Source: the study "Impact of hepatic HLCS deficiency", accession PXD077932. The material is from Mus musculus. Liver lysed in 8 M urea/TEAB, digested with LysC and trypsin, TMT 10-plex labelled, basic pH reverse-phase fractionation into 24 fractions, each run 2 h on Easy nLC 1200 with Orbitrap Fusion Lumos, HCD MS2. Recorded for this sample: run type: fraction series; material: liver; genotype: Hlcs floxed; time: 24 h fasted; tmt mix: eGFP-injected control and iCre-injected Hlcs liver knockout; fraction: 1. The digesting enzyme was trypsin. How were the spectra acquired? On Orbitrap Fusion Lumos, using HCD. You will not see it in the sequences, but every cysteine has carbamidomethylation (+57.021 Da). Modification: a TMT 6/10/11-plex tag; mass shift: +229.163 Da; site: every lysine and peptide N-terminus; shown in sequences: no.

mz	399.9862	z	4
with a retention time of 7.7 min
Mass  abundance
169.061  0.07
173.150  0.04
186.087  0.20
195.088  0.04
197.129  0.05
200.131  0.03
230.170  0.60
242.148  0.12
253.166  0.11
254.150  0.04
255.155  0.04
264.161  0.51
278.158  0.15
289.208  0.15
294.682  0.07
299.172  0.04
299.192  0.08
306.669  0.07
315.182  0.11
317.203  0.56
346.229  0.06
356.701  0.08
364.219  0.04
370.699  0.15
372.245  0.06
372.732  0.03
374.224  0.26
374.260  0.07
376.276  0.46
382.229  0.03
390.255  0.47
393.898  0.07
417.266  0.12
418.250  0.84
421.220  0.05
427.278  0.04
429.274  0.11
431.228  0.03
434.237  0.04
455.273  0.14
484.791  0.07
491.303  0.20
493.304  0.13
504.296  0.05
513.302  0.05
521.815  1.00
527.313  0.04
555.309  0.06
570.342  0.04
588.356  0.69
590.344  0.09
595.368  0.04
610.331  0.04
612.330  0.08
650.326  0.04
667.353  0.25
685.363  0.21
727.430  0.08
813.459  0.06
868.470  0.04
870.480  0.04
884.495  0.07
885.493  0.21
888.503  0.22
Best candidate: STHGQLRPDK - secure
Modifications: only the fixed ones | Mass error: +0.5 ppm | Share of listed intensity explained: 67% | Backbone bonds with an ion: 9 of 9 | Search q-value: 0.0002 | From protein: Deubiquitinating protein VCPIP1 (Vcpip1, Q8CDG3) | Residues: 496-505 | Measured neutral mass: 1595.916 Da
Ion assignments:
- y1, 376.276
- y2, 491.303
- y3, 588.356
- y3(2+), 294.682
- y4(2+), 372.732
- y5(2+), 429.274
- y6(2+), 493.304
- y7(2+), 521.815
- y8(2+), 590.344
- y8(3+), 393.898
- b1, 317.203
- b2, 418.250
- b3, 555.309
- b3(2+), 278.158
- b4, 612.330
- b4(2+), 306.669
- b5(2+), 370.699
- y3-18, 570.342
- y4-17, 727.430
- y4-17(2+), 364.219
- y6-17(2+), 484.791
- y7-17(2+), 513.302
- a1, 289.208
- a2, 390.255
- a3, 527.313
- internal-GQ, 186.087
- internal-HG, 195.088
- internal-GQL, 299.172
- internal-GQLR, 455.273
- intact tag, 230.170